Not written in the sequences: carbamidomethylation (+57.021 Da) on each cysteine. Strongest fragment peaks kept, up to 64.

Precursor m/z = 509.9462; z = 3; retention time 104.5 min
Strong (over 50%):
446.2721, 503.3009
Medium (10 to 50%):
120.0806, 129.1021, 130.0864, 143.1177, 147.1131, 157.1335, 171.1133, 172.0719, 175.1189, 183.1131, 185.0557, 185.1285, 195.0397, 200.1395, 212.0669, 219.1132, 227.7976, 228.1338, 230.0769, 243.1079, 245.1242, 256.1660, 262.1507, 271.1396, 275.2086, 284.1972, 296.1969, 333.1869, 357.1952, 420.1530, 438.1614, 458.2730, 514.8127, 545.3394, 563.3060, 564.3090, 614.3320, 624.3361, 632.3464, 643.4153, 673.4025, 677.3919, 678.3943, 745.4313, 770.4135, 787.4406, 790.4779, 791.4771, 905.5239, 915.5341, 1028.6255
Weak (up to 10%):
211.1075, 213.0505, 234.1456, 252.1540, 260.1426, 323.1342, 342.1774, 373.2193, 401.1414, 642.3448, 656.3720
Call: DNNGVIGLLEPMKK 0.99
PTMs: none | Elemental formula: C66H114N18O21S | Calculated mass: 1526.8127 Da | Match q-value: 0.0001 | From protein: Regulator of chromosome condensation (Rcc1, Q8VE37) | Organism: Mus musculus
Peaks accounted for: y1 +K 147.1131, y2 +K 275.2086, y4 +PM 503.3009, y4²⁺ 252.1540, y5 +E 632.3464, y6 +L 745.4313, y6²⁺ 373.2193, y8 +GL 915.5341, y8²⁺ 458.2730, y9 +I 1028.6255, y9²⁺ 514.8127, b2 +DN 230.0769, b4 +NG 401.1414, y1-H2O 129.1021, y1-NH3 130.0864, y5-H2O 614.3320, b2-H2O 212.0669, b2-NH3 213.0505, NGV internal 271.1396, IGL internal 284.1972, PMK internal 357.1952
Probable second peptide in the scan: LAAVDATVNQVLASR (3+, m/z 509.95): y1 175.1189, b2 185.1285, b3 256.1660, y2 262.1507, y3 333.1869, y4 446.2721, y5 545.3394, b7 642.3448, y6 673.4025, y7 787.4406

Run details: The sample originates from Mus musculus. Digested with trypsin. Fragmentation: HCD; instrument: Orbitrap Exploris 480.